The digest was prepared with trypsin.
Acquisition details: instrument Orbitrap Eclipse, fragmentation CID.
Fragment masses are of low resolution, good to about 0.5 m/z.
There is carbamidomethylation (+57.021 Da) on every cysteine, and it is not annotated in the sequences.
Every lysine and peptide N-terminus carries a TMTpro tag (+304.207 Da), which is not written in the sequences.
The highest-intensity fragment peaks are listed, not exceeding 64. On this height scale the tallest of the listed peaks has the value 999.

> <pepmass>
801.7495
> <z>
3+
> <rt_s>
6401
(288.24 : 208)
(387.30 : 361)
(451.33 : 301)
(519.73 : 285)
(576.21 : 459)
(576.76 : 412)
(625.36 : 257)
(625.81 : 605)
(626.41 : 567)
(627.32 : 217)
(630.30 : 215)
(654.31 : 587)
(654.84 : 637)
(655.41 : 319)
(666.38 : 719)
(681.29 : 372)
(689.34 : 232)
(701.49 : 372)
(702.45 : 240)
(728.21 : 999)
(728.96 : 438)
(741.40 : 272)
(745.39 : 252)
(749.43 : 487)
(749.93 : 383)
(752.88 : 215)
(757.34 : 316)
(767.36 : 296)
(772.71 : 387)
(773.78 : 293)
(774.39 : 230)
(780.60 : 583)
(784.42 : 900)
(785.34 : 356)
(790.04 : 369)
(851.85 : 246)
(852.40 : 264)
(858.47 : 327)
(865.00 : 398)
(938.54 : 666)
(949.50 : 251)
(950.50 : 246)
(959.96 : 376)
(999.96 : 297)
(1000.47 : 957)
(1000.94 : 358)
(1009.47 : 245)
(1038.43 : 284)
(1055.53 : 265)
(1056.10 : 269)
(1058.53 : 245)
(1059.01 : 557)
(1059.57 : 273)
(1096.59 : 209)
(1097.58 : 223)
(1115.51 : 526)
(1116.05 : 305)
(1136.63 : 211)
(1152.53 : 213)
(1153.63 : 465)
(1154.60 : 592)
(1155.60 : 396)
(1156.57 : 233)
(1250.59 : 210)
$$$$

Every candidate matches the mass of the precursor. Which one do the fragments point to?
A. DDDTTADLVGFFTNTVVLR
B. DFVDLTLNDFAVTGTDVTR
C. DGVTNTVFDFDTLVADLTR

A - DDDTTADLVGFFTNTVVLR.

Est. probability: 99%
Explained peaks: 288.24 (y2) | 387.30 (y3) | 625.81 (b9^2) | 654.31 (b10^2) | 701.49 (y6) | 728.21 (b11^2) | 741.40 (y13^2) | 851.85 (b13^2) | 852.40 (b5) | 949.50 (y8) | 999.96 (b16-H2O^2) | 1009.47 (b16^2) | 1038.43 (b7) | 1059.01 (b17^2) | 1096.59 (y9) | 1115.51 (b18^2) | 1136.63 (y10-NH3) | 1153.63 (y10) | 1250.59 (b9)